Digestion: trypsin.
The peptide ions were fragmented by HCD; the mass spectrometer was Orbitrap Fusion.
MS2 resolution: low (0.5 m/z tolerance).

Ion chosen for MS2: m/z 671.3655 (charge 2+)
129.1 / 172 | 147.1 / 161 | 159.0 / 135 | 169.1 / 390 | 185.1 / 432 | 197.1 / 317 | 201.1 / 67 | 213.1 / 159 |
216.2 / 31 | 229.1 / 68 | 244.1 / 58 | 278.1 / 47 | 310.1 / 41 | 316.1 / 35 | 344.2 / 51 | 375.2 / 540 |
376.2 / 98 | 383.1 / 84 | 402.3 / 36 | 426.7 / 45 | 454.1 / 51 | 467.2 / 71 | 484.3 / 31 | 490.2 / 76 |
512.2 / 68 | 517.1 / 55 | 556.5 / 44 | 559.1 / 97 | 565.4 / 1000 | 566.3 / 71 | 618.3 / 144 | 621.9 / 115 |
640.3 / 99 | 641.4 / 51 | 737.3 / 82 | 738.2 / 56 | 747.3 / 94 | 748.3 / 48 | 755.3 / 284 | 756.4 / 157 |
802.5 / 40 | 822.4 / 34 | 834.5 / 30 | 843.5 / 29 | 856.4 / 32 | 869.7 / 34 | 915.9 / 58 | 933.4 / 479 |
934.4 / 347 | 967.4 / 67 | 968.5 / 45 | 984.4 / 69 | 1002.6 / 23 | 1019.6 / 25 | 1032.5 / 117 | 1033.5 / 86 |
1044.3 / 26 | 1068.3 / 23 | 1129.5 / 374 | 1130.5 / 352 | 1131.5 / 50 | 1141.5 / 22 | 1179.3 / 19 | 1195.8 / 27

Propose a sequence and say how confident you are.
VLPVWEKDPMK
Match probability: 99%

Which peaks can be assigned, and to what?
y1 at 147.1 | y2 at 278.1 | y3 at 375.2 | y4 at 490.2 | y5 at 618.3 | y6 at 747.3 | y7 at 933.4 | y7++ at 467.2 | y8 at 1032.5 | y9 at 1129.5 | y9++ at 565.4 | y10++ at 621.9 | b2 at 213.1 | b3 at 310.1 | b8 at 967.4 | y1-H2O at 129.1 | b7-H2O at 834.5 | a2 at 185.1 | Imm-W at 159.0 | y3 13C at 376.2 | y6 13C at 748.3 | y7 13C at 934.4 | b8 13C at 968.5 | y8 13C at 1033.5

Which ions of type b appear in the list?
b2, b3 and b8.

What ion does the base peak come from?
m/z 565.4 is y9++: the last 9 residues (PVWEKDPMK), charge 2+.